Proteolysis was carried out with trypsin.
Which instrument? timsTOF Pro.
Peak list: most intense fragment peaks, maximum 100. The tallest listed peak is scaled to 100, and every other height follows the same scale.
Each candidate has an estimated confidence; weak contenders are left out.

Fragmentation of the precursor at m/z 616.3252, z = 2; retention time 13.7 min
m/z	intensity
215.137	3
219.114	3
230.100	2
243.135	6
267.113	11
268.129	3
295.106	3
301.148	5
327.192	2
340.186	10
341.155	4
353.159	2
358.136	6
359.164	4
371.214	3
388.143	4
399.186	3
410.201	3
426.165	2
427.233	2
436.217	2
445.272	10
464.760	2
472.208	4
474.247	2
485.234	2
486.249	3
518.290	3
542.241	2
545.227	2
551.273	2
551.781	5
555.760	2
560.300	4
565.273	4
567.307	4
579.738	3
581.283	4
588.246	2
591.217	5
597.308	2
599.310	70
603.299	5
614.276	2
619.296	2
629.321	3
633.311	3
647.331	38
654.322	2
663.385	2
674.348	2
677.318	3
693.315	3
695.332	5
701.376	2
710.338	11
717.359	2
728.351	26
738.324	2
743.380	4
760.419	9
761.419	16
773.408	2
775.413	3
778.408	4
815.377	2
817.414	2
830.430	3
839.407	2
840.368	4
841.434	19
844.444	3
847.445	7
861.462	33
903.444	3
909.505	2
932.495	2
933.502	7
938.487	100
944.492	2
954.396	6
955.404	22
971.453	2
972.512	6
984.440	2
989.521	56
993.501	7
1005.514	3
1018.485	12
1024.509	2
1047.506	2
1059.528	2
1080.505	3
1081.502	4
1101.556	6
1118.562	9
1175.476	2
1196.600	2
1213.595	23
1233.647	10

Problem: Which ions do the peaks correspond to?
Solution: 445.272 [y4], 560.300 [y5], 647.331 [y6], 760.419 [y7], 861.462 [y8], 932.495 [y9], 989.521 [y10], 1118.562 [y11], 243.135 [b2], 629.321 [y6-18], 551.273 [y11-17^2+], 567.307 [b6-18], 215.137 [a2], 388.143 [int. SDGQ]

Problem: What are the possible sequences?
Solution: LEGATLSDGQLK 99%

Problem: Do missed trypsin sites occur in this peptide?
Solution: Zero missed sites.

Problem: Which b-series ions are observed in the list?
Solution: b2.